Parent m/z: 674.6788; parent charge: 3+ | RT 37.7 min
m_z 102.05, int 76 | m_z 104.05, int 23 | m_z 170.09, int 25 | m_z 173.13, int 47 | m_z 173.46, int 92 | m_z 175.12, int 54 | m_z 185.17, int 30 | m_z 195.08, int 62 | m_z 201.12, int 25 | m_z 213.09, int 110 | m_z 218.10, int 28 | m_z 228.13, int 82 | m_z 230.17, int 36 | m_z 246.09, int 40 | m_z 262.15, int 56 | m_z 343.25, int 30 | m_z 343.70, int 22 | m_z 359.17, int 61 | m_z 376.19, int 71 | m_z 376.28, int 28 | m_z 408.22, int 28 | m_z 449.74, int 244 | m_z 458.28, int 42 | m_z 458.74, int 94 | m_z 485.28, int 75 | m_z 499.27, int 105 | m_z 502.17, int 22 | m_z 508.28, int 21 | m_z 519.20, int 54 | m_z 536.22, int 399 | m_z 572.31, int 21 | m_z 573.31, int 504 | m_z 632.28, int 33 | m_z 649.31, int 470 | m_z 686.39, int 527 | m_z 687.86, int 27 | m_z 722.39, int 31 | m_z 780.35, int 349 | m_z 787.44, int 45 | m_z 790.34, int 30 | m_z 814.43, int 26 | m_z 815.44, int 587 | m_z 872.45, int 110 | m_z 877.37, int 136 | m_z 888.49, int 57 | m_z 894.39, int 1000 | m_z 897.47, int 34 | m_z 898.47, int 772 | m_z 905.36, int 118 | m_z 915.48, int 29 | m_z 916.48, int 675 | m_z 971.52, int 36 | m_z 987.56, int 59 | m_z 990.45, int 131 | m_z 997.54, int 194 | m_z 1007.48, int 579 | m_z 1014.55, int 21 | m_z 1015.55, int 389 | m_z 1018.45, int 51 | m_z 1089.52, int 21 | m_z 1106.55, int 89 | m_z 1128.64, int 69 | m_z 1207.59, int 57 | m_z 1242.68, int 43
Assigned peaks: 175.12 y1 +R; 262.15 y2 +S; 376.19 y3 +N; 536.22 y4 +C(cam); 649.31 y5 +L; 780.35 y6 +M; 894.39 y7 +N; 1007.48 y8 +I; 1106.55 y9 +V; 1207.59 y10 +T; 343.25 b1 +(tmt)-I; 458.28 b2 +D; 573.31 b3 +D; 686.39 b4 +I; 815.44 b5 +E; 916.48 b6 +T; 1015.55 b7 +V; 1128.64 b8 +I; 1242.68 b9 +N; 519.20 y4-NH3; 632.28 y5-NH3; 877.37 y7-NH3; 990.45 y8-NH3; 1089.52 y9-NH3; 898.47 b6-H2O; 997.54 b7-H2O; 787.44 a5; 888.49 a6; 987.56 a7; 173.13 internal TV-CO; 201.12 internal TV; 218.10 internal NM-CO; 228.13 internal IN; 246.09 internal NM; 359.17 internal INM; 102.05 imm. E; 104.05 imm. M; 230.17 intact tag
Putative peptide: (tmt)-IDDIETVINMLC(cam)NSR
P(correct): 99%
Modified residues: a TMT 6/10/11-plex tag on the N-terminus and carbamidomethylation on C12
Mass error: +1.0 ppm
Share of listed intensity explained: 84%
Bond coverage: 14 of 14
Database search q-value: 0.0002
From protein: Sperm equatorial segment protein 1 (SPESP1, Q6UW49)
Precursor neutral mass: 2021.015 Da
Residues whose order the peaks leave open: none

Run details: In terms of species, the sample is from Homo sapiens. Experimental condition: material: sperm from semen; clinical group: normal. Digestion was done with trypsin. Fragmentation: HCD; instrument: Orbitrap Fusion.